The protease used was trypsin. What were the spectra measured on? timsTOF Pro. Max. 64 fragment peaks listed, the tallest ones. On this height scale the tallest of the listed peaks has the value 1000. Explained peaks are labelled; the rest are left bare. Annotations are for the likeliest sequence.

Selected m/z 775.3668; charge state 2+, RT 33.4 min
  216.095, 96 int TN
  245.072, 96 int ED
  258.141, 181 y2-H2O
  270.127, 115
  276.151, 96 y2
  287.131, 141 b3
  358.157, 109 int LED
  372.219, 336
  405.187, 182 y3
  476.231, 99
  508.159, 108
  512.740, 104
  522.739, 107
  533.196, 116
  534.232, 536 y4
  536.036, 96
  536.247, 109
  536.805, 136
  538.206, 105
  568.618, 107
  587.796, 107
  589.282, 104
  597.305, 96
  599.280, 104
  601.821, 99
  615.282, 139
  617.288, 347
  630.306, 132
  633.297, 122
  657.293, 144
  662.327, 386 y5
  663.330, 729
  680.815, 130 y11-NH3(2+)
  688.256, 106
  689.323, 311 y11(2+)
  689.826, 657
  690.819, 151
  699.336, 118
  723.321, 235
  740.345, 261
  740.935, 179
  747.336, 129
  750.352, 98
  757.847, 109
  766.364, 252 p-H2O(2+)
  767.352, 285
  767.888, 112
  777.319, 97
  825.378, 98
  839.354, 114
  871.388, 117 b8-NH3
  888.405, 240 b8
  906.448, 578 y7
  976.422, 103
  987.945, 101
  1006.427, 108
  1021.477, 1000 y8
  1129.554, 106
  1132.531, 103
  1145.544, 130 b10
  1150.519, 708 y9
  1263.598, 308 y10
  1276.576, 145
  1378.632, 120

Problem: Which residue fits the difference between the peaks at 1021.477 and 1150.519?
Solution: Gap 129.042: glutamate (E), residue mass 129.043.

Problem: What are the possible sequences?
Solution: ATNLEDMLKEEEK
Match confidence: confident, 99%
Runners-up: none

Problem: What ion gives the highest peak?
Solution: m/z: 1021.477 | Ion: y8 | Description: the last 8 residues (DMLKEEEK), charge 1+